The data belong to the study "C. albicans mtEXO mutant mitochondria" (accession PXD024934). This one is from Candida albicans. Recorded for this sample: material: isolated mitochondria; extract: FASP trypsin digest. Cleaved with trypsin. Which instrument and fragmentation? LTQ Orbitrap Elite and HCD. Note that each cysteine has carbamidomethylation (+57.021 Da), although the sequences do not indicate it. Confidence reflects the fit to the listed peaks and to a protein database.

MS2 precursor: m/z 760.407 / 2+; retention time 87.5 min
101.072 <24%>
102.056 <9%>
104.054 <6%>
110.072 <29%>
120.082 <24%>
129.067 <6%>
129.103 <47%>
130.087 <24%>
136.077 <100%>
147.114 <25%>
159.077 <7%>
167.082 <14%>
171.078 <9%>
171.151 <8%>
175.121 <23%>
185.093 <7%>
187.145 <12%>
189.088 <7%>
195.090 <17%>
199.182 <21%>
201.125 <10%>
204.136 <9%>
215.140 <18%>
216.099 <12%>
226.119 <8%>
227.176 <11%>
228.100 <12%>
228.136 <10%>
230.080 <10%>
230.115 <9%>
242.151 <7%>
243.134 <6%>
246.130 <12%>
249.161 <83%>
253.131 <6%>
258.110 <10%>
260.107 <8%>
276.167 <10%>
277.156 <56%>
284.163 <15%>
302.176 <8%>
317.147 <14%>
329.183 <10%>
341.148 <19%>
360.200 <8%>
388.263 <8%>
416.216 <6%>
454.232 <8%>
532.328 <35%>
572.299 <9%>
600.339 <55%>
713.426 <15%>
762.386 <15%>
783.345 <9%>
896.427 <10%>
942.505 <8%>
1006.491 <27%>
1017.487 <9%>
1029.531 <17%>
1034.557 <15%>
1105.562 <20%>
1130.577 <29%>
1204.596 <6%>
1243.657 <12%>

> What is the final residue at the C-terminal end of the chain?
Lysine, K.

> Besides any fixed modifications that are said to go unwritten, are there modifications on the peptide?
Modifications to report: none.

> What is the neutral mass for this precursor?
That works out to 1518.799 Da: (m/z − 1.00728) × 2.

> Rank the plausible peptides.
IYITSNDLPDQIK, probability 0.99

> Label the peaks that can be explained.
147.11 -> y1, 388.26 -> y3, 600.34 -> y5, 713.43 -> y6, 942.51 -> y8, 1029.53 -> y9, 1130.58 -> y10, 1243.66 -> y11, 277.16 -> b2, 129.10 -> y1-H2O, 130.09 -> y1-NH3, 249.16 -> a2, 341.15 -> PDQ internal, 416.22 -> ITSN internal, 454.23 -> LPDQ internal, 101.07 -> imm(Q), 136.08 -> imm(Y)